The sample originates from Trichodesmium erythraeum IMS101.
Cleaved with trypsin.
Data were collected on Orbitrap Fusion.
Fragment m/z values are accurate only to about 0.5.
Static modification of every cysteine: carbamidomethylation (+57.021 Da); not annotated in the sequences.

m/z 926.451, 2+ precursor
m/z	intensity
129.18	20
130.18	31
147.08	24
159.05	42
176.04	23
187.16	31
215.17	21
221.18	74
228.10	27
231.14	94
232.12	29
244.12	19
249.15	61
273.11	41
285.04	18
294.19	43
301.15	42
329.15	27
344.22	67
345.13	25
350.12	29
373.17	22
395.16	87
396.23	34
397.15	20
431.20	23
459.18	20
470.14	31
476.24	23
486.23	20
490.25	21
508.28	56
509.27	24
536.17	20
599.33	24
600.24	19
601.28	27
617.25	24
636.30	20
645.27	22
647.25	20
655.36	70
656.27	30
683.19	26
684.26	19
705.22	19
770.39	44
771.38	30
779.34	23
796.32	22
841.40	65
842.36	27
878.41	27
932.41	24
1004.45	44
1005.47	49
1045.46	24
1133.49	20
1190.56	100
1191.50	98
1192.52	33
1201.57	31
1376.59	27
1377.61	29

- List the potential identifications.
  FTLNWGEYADFLTFK
Est. probability: 99%

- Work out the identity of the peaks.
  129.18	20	y1-H2O
130.18	31	n/a
147.08	24	y1
159.05	42	immonium W
176.04	23	n/a
187.16	31	n/a
215.17	21	n/a
221.18	74	a2
228.10	27	n/a
231.14	94	b2-H2O
232.12	29	n/a
244.12	19	n/a
249.15	61	b2
273.11	41	n/a
285.04	18	n/a
294.19	43	y2
301.15	42	n/a
329.15	27	n/a
344.22	67	b3-H2O
345.13	25	n/a
350.12	29	n/a
373.17	22	n/a
395.16	87	y3
396.23	34	n/a
397.15	20	n/a
431.20	23	n/a
459.18	20	b4-NH3
470.14	31	n/a
476.24	23	b4
486.23	20	n/a
490.25	21	y4-H2O
508.28	56	y4
509.27	24	y4 isotope
536.17	20	n/a
599.33	24	n/a
600.24	19	n/a
601.28	27	n/a
617.25	24	n/a
636.30	20	n/a
645.27	22	b5-NH3
647.25	20	n/a
655.36	70	y5
656.27	30	y5 isotope
683.19	26	n/a
684.26	19	n/a
705.22	19	n/a
770.39	44	y6
771.38	30	n/a
779.34	23	n/a
796.32	22	n/a
841.40	65	y7
842.36	27	y7 isotope
878.41	27	n/a
932.41	24	n/a
1004.45	44	y8
1005.47	49	n/a
1045.46	24	n/a
1133.49	20	y9
1190.56	100	y10
1191.50	98	n/a
1192.52	33	n/a
1201.57	31	n/a
1376.59	27	y11
1377.61	29	y11 isotope

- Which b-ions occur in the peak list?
  b2 and b4.

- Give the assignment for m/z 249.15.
  m/z 249.15, ion b2, the first 2 residues (FT), charge 1+.

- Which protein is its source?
  Photosystem I P700 chlorophyll a apoprotein A1 (psaA, Q10VT7), residues 264 to 278.

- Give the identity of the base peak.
  Identity of m/z 1190.56: y10 - the last 10 residues (GEYADFLTFK), charge 1+.